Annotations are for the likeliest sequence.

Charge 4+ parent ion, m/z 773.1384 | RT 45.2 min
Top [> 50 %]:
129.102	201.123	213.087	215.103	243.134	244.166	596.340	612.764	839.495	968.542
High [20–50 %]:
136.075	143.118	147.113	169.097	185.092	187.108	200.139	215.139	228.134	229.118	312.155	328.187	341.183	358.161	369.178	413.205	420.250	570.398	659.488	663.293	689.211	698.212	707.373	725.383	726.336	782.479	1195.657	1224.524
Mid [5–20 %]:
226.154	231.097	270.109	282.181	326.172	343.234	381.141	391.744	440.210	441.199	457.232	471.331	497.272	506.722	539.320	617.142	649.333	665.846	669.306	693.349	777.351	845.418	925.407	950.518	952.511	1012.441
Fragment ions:
147.11: y_1 +K
244.17: y_2 +P
343.23: y_3 +V
471.33: y_4 +K
570.40: y_5 +V
782.48: y_7 +PD
391.74: y_7++
839.50: y_8 +G
420.25: y_8++
968.54: y_9 +E
1195.66: y_11 +NI
707.37: y_19+++
215.10: b_2 +VD
328.19: b_3 +L
457.23: b_4 +E
129.10: y_1-H2O
226.15: y_2-H2O
950.52: y_9-H2O
187.11: a_2
270.11: int. GPD
312.16: int. PDV
326.17: int. PDI
358.16: int. DLE
369.18: int. GPDV
413.21: int. PSLD
539.32: int. PDVKV
649.33: int. PSLDVH
Interpretation: VDLETPSLDVHM[Oxidation]ESPDINIEGPDVKVPK (0.90)
Modified residues: oxidation on M12
Calculated mass: 3088.5274 Da
Explained intensity: 46%
From protein: AHNAK nucleoprotein (Ahnak, E9Q616)
Location: 4727-4754
Order taken from the database: V1-D2, T5-D9, V10-I17, N18-I19, P22-D23

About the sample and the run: Biological source: Mus musculus. Experimental condition: material: keratinocytes; genotype: Cre-inducible TurboID-MAP3K1 transgenic. Digestion enzyme: trypsin. Spectra from Orbitrap Eclipse, fragmentation method HCD.